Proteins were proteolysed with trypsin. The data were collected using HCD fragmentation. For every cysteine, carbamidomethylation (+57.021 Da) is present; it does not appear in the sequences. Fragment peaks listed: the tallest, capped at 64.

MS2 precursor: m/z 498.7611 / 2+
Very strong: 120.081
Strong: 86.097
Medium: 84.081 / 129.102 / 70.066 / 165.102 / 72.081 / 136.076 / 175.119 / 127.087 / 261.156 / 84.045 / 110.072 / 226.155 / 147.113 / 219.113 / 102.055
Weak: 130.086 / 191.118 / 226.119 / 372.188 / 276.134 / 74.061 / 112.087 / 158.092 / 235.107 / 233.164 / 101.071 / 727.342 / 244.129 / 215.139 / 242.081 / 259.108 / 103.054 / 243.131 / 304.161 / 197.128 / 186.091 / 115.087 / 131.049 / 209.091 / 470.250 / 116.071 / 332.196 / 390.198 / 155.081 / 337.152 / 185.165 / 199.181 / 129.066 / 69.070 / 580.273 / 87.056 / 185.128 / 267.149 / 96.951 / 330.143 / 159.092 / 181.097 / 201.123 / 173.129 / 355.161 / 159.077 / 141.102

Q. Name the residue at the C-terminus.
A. K = lysine.

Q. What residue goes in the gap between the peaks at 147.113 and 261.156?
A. The gap is 114.043, which matches asparagine (N), residue mass 114.043.

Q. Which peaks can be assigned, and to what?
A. 147.11 [y1 +K], 261.16 [y2 +N], 390.20 [y3 +E], 276.13 [b2 +FQ], 129.10 [y1-18], 130.09 [y1-17], 244.13 [y2-17], 372.19 [y3-18], 259.11 [b2-17], 330.14 [b3-17], 191.12 [int(AF-28)], 219.11 [int(AF)], 332.20 [int(AFL)], 84.05 [imm. E-18], 84.08 [imm. K-17], 86.10 [imm. L/I], 87.06 [imm. N], 101.07 [imm. Q], 102.06 [imm. E], 120.08 [imm. F]

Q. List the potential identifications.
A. FQAFLENK
Certainty: probable, 95%
Next best: none

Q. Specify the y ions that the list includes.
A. y1, y2 and y3.

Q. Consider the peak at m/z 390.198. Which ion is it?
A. Ion y3 is the peak at m/z 390.198: the last 3 residues (ENK), charge 1+.

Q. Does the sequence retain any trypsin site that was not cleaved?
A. No site was missed.

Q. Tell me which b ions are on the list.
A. b2.